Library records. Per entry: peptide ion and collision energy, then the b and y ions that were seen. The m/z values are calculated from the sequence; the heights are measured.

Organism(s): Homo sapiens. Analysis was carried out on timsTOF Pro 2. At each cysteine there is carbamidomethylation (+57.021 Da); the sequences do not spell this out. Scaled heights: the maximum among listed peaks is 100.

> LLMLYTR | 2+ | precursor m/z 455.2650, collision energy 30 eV
358.216 19 b_3
439.230 31 y_3
471.300 9 b_4
552.314 100 y_4
683.354 81 y_5
796.439 50 y_6

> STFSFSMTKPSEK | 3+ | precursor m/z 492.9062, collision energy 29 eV
363.187 67 y_3
454.231 67 y_8 2+
460.240 81 y_4
527.766 59 y_9 2+
571.282 93 y_10 2+
588.335 58 y_5
601.282 60 b_11 2+
644.816 79 y_11 2+
665.803 93 b_12 2+
689.383 100 y_6
695.340 98 y_12 2+
820.423 77 y_7
907.455 95 y_8
1054.524 51 y_9
1141.556 35 y_10

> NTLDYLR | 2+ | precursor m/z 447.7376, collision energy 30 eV
444.209 30 b_4
451.266 44 y_3
566.293 100 y_4
679.377 42 y_5
780.425 40 y_6

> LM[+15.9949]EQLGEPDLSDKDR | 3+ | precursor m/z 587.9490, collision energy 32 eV
261.127 23 b_2
290.146 12 y_2
367.196 39 y_6 2+
390.169 23 b_3
418.241 29 y_3
424.709 30 y_7 2+
473.235 100 y_8 2+
518.228 25 b_4
533.268 19 y_4
537.757 40 y_9 2+
566.267 53 y_10 2+
620.300 42 y_5
622.810 63 y_11 2+
631.312 21 b_5
686.839 64 y_12 2+
688.333 26 b_6
733.384 36 y_6
751.360 58 y_13 2+
817.376 25 b_7
824.878 33 y_14 2+
848.411 31 y_7
945.464 83 y_8
1029.456 27 b_9
1074.506 24 y_9
1131.528 21 y_10
1244.612 18 y_11

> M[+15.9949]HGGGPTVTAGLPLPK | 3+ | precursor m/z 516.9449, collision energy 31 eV
244.166 100 y_2
285.102 39 b_2
342.123 31 b_3
357.250 39 y_3
377.171 47 b_8 2+
398.750 35 y_8 2+
399.145 34 b_4
427.695 48 b_9 2+
454.302 40 y_4
456.166 58 b_5
463.213 45 b_10 2+
491.724 48 b_11 2+
567.386 35 y_5
624.408 40 y_6
653.335 36 b_14 2+
654.266 17 b_7
695.445 52 y_7
753.335 22 b_8
796.493 60 y_8
854.383 14 b_9
895.561 19 y_9
1095.525 24 b_12

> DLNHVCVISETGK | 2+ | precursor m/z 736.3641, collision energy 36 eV
305.182 62 y_3
434.225 42 y_4
480.220 70 b_4
521.257 100 y_5
579.289 53 b_5
634.341 58 y_6
733.409 64 y_7
739.319 38 b_6
838.388 43 b_7
893.440 44 y_8
951.472 47 b_8
992.508 54 y_9
1038.504 44 b_9
1129.567 44 y_10

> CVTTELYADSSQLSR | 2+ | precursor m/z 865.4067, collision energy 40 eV
260.106 100 b_2
262.151 52 y_2
361.154 59 b_3
375.235 54 y_3
590.326 52 y_5
591.244 38 b_5
677.358 17 y_6
704.328 37 b_6
792.385 46 y_7
863.422 43 y_8
867.392 47 b_7
1026.485 84 y_9
1053.456 29 b_9
1139.569 25 y_10
1268.612 39 y_11
1369.659 24 y_12

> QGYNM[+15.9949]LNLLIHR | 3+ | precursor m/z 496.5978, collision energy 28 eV
312.178 62 y_2
383.240 81 y_6 2+
425.262 100 y_3
439.782 19 y_7 2+
463.194 26 b_4
538.346 75 y_4
610.229 45 b_5
651.430 54 y_5
723.313 79 b_6
765.473 29 y_6